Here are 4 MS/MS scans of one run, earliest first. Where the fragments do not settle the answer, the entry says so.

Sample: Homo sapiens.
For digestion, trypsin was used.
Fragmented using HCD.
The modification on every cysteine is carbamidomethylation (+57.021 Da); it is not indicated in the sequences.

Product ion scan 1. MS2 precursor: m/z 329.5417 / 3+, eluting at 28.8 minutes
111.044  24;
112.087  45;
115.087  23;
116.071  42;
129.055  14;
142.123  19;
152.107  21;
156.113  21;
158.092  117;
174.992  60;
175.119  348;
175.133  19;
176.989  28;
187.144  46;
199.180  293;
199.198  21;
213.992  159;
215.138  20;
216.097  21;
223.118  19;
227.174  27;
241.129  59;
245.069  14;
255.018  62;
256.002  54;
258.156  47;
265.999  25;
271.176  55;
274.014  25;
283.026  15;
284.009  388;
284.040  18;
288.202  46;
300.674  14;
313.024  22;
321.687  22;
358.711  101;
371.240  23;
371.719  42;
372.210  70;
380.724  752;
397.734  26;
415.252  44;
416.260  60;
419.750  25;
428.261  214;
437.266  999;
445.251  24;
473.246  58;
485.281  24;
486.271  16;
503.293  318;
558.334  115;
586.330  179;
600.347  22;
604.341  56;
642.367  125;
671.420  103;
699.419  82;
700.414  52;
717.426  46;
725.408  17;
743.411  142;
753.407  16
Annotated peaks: y1 = 175.119; y2 = 288.202; y3 = 416.260; y4 = 503.293; y6²⁺ = 380.724; y7²⁺ = 437.266; b2 = 227.174; b6 = 699.419; y1-NH3 = 158.092; y2-NH3 = 271.176; y4-H2O = 485.281; y4-NH3 = 486.271; y5-NH3 = 642.367; y5-NH3²⁺ = 321.687; y6-NH3 = 743.411; y6-H2O²⁺ = 371.719; y6-NH3²⁺ = 372.210; y7-H2O²⁺ = 428.261; a2 = 199.180; a6 = 671.420; internal LT-CO = 187.144; internal LT = 215.138; internal SQ = 216.097; internal TR = 258.156; internal LTR = 371.240; internal TRSQ = 473.246; imm. R-NH3 = 112.087
Matches: {"ILTRSQLR": "confident, 99%"}
Precursor neutral mass: 985.603 Da
Residues whose order the peaks leave open: T3-R4

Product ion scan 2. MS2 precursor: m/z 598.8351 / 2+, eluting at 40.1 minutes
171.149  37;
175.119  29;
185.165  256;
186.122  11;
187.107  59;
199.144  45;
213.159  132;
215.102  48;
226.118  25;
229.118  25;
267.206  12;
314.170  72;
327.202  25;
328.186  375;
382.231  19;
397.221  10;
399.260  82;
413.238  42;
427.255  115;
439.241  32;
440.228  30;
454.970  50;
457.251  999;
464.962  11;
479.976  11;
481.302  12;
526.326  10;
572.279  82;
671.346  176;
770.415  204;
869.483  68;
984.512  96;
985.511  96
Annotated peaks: y1 = 175.119; y4 = 457.251; y5 = 572.279; y6 = 671.346; y7 = 770.415; y8 = 869.483; y9 = 984.512; b2 = 213.159; b3 = 328.186; b4 = 427.255; b5 = 526.326; y4-H2O = 439.241; y4-NH3 = 440.228; a2 = 185.165; a4 = 399.260; internal VV-CO = 171.149; internal N(+0.98)V-CO = 187.107; internal VV = 199.144; internal N(+0.98)V = 215.102; internal PQ = 226.118; internal LN(+0.98) = 229.118; internal N(+0.98)VV = 314.170; internal N(+0.98)VVV = 413.238; y9 13C = 985.511
Matches: {"VLN(+0.98)VVVDPQGR": "confident, 99%"}
Precursor neutral mass: 1195.656 Da
Residues whose order the peaks leave open: V1-L2, P8-G10

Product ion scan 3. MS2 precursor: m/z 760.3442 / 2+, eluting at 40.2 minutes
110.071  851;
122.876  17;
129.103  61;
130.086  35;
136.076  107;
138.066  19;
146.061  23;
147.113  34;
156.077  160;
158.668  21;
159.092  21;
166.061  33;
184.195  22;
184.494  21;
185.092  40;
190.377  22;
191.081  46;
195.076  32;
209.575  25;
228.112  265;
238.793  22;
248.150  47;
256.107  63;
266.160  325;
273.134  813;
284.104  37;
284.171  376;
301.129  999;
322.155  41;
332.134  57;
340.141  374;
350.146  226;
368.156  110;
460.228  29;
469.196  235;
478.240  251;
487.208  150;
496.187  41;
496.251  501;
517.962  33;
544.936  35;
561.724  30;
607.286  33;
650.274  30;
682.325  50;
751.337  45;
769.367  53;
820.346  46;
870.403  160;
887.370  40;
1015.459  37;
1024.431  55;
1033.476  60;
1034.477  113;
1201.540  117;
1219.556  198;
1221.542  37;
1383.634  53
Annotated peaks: y1 = 147.113; y2 = 284.171; y4 = 496.251; y5 = 682.325; y6 = 769.367; y7 = 870.403; y8 = 1033.476; y9 = 1219.556; b2 = 301.129; b3 = 487.208; b4 = 650.274; b7 = 1024.431; y1-H2O = 129.103; y1-NH3 = 130.086; y2-H2O = 266.160; y4-H2O = 478.240; y8-H2O = 1015.459; y9-H2O = 1201.540; b3-H2O = 469.196; b6-H2O = 820.346; a2 = 273.134; precursor-H2O²⁺ = 751.337; internal PDH = 350.146; imm. H = 110.071; imm. Y = 136.076; imm. W = 159.092
Matches: {"HYWYTSWPDHK": "confident, 99%"}
Precursor neutral mass: 1518.674 Da
Residues whose order the peaks leave open: H1-Y2, P8-D9

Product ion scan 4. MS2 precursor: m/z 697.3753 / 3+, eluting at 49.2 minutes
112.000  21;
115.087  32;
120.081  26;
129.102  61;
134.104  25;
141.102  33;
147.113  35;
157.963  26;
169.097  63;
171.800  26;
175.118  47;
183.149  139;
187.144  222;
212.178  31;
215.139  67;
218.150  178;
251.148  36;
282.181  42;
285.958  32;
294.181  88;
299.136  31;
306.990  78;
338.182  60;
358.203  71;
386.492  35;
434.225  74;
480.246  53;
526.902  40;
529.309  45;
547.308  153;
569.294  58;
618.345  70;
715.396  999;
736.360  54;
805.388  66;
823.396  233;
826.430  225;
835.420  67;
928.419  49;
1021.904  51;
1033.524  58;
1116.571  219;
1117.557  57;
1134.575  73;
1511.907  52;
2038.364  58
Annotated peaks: y1 = 147.113; y2 = 218.150; y4 = 434.225; y5 = 547.308; y6 = 618.345; y7 = 715.396; y7²⁺ = 358.203; b6 = 736.360; b7 = 823.396; b9 = 1033.524; b10 = 1134.575; y1-H2O = 129.102; y8-NH3 = 826.430; b7-H2O = 805.388; b10-H2O = 1116.571; b10-NH3 = 1117.557; internal PA-CO = 141.102; internal PA = 169.097; internal IT-CO = 187.144; internal IT = 215.139; internal IH = 251.148; internal PAL = 282.181; internal HLS = 338.182; internal PALSEA = 569.294
Matches: {"N(+0.98)QEIHLSPITLQPALSEAK": "leaning, 75%", "NQ(+0.98)EIHLSPITLQPALSEAK": "doubtful, 25%"}
Precursor neutral mass: 2089.104 Da